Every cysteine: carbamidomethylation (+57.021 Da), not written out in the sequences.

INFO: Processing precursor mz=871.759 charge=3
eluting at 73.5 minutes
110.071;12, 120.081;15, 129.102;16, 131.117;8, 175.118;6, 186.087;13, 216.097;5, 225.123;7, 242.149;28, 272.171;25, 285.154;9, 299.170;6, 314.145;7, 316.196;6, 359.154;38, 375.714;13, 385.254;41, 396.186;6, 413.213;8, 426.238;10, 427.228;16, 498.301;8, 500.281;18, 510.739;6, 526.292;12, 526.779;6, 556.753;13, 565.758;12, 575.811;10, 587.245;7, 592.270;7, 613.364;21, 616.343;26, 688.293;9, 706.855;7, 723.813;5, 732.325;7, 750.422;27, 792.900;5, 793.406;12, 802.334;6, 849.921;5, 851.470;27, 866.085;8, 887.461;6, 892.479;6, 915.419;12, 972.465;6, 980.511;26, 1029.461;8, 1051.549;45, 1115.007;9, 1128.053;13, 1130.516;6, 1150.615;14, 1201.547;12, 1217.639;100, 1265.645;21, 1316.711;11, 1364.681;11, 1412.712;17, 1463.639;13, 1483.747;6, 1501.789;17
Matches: no confident match

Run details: Source species: Actinia fragacea. Conditions of this sample: material: nematocysts; extract: SDT buffer protein extract, trypsin digest. Proteins were cut into peptides with trypsin. The spectra were recorded on Q Exactive HF.